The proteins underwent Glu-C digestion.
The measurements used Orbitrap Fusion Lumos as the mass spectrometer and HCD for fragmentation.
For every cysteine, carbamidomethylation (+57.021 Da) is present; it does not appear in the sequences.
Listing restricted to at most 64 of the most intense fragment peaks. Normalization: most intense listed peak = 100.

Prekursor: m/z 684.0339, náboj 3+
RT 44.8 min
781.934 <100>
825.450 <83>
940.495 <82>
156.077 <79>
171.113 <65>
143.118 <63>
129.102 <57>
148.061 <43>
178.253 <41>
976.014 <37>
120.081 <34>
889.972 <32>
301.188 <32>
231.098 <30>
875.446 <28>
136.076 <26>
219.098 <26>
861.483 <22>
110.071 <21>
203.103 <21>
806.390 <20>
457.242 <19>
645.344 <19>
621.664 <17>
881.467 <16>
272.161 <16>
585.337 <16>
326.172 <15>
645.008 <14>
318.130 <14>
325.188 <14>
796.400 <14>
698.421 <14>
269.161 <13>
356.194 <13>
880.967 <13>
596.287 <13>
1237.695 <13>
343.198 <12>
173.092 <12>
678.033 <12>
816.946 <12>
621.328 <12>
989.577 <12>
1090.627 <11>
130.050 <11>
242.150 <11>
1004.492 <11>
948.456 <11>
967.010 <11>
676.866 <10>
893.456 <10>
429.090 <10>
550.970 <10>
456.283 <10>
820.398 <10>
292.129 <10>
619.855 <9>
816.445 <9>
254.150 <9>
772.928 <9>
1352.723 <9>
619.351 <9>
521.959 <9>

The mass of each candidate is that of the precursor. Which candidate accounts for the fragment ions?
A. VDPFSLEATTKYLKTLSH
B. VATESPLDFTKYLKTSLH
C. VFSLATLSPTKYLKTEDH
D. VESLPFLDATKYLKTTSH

Answer: B

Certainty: 99%
Explained peaks:
110.071,imm(H)
120.081,imm(F)
136.076,imm(Y)
143.118,a2
156.077,y1
171.113,b2
173.092,int(AT)
203.103,int(TE-CO)
231.098,int(TE)
254.150,b3-H2O
269.161,y2
272.161,b3
318.130,int(TES)
326.172,int(PLD)
356.194,y3
457.242,y4
585.337,y5
619.351,y10²⁺
619.855,y10²⁺ isotope
676.866,y11²⁺
678.033,p-H2O³⁺
698.421,y6
772.928,y13-H2O²⁺
781.934,y13²⁺
816.445,y14-H2O²⁺
816.946,y14-H2O²⁺ isotope
825.450,y14²⁺
861.483,y7
880.967,y15-H2O²⁺
881.467,y15-H2O²⁺ isotope
889.972,y15²⁺
940.495,y16²⁺
967.010,y17-H2O²⁺
976.014,y17²⁺
989.577,y8
1090.627,y9
1237.695,y10
1352.723,y11